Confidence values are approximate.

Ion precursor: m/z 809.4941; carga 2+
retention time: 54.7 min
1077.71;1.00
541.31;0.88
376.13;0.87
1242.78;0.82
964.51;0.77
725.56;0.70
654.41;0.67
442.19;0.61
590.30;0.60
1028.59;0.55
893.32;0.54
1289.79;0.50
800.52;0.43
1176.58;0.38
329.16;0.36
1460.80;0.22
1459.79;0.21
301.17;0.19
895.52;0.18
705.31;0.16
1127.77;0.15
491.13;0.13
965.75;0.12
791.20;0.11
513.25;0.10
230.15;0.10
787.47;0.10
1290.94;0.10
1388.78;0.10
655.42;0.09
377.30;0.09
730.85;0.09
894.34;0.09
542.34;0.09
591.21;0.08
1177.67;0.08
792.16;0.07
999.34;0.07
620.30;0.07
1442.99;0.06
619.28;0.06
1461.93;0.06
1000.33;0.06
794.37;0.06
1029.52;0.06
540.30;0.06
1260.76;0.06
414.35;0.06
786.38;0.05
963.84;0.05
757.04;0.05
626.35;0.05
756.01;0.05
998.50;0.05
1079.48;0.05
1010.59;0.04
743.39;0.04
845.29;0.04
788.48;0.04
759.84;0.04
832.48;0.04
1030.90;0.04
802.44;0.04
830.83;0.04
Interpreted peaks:
mz,ion
376.13,y_1 +K(tmt)
491.13,y_2 +D
590.30,y_3 +V
705.31,y_4 +D
893.32,y_6 +ST
964.51,y_7 +A
1077.71,y_8 +I
1176.58,y_9 +V
1289.79,y_10 +L
329.16,b_1 +(tmt)-V
442.19,b_2 +L
541.31,b_3 +V
654.41,b_4 +I
725.56,b_5 +A
1028.59,b_8 +STD
1127.77,b_9 +V
1242.78,b_10 +D
794.37,b_6-H2O
895.52,b_7-H2O
1010.59,b_8-H2O
301.17,a_1
414.35,a_2
513.25,a_3
626.35,a_4
800.52,prec-H2O^2
377.30,y_1 13C
542.34,b_3 13C
591.21,y_3 13C
655.42,b_4 13C
894.34,y_6 13C
1029.52,b_8 13C
1177.67,y_9 13C
1290.94,y_10 13C
Sequence: (tmt)-VLVIASTDVDK(tmt) - very high, 99%
Mods: a TMT 6/10/11-plex tag on the N-terminus and a TMT 6/10/11-plex tag on K11
Monoisotopic mass: 1616.9755 Da
Cleavages seen: 9 of 10
Source protein: Eukaryotic translation initiation factor 2A (EIF2A, Q9BY44)
Protein's organism: Homo sapiens
Cleavage: one end was not made by the enzyme
Residues the ladder does not order: S6-T7

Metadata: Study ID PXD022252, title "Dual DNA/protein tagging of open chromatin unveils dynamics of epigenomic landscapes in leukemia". The specimen is from Homo sapiens. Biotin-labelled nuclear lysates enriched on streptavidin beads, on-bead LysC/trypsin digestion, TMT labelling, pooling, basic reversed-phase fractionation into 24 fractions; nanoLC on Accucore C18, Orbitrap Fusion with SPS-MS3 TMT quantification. Conditions of this sample: material: nuclear lysate; extract: streptavidin enrichment of biotin-tagged chromatin proteins. Enzyme: trypsin. Mass spectrometer: LTQ Orbitrap. Fragmentation method: CID. Low-resolution MS/MS; allow 0.5 m/z on fragment masses.